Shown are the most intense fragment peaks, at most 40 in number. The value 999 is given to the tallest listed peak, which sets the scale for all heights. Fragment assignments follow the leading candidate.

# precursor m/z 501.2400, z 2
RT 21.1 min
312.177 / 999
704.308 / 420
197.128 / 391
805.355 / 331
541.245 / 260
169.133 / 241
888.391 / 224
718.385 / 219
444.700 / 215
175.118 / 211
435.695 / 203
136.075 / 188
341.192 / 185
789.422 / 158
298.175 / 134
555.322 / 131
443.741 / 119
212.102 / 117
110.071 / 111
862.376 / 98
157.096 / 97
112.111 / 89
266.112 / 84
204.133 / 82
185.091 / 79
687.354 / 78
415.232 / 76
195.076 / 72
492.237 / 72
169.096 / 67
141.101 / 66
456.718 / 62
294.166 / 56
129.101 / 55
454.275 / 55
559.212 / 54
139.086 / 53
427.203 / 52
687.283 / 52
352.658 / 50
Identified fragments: 175.118 y1 +R | 312.177 y2 +H | 427.203 y3 +D | 541.245 y4 +N | 704.308 y5 +Y | 352.658 y5(2+) | 805.355 y6 +T | 862.376 y7 +G | 197.128 b2 +[+26.0157]-IG | 298.175 b3 +T | 294.166 y2-H2O | 687.283 y5-NH3 | 112.111 a1 | 169.133 a2 | 492.237 prec-H2O(2+) | 110.071 imm. H | 136.075 imm. Y
Sequence: [+26.0157]-IGTYNDHR, probability 0.70
Observed mass: 1000.465 Da

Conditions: In terms of species, the sample is from Flavobacterium johnsoniae UW101. Sample conditions: strain: UW101; material: soluble fraction; extract: SDS-PAGE gel bands, trypsin digest. The proteins underwent trypsin digestion. Instrument | Orbitrap Fusion Lumos.